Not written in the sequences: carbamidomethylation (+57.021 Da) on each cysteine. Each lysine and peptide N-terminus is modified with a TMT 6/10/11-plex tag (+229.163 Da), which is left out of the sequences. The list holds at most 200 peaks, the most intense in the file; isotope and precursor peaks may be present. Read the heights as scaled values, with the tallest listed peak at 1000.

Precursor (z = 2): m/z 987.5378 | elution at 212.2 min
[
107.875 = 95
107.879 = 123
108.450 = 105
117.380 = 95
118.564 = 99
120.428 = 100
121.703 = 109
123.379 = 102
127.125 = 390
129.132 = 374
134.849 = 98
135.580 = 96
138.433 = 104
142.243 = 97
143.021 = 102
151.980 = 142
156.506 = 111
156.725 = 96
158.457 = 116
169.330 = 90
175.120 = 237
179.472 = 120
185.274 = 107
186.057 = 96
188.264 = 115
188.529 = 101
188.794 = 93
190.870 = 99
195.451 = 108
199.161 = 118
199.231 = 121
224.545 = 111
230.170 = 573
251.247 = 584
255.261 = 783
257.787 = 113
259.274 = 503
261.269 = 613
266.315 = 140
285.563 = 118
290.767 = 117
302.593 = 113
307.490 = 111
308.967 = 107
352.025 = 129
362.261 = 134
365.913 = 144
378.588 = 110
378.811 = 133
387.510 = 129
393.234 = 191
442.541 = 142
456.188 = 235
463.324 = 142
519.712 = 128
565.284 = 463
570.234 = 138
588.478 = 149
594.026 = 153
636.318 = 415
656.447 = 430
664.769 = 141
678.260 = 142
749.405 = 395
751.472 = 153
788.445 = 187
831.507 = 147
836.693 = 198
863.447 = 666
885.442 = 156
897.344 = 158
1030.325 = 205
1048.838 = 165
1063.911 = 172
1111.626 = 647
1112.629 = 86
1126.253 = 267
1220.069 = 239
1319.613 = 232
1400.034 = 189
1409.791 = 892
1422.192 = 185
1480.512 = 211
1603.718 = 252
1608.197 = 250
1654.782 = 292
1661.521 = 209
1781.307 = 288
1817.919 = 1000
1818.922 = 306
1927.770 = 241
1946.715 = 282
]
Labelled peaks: 175.120 is y_1; 656.447 is y_6; 1111.626 is y_10; 1409.791 is y_13; 393.234 is b_1; 565.284 is b_3; 636.318 is b_4; 749.405 is b_5; 863.447 is b_6; 456.188 is PWGD internal; 230.170 is tag ion; 127.125 is tag reporter; 129.132 is tag reporter; 1112.629 is y_10 iso1
Best candidate: YGDALNPWGDIIAIAR (good, 90%)
Chemical formula: C88[13C]4H141N22[15N]O25; Calculated mass: 1973.0574 Da; Precursor mass error: +1.9 ppm; Explained intensity: 30%; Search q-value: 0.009; Measured neutral mass: 1973.061 Da; Order not shown by the fragments: G2-D3, P7-D10, I11-A15

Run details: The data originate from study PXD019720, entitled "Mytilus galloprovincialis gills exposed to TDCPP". Taxon: Mytilus galloprovincialis. Conditions of this sample: run type: fraction series; material: gills; mixed conditions: control, solvent control (acetone) and TDCPP 10 µg/L at 7 and 28 days; extract: high pH reversed-phase peptide fraction; fraction: fraction 6. Digestion: trypsin. Mass spectrometer used: LTQ Orbitrap Elite.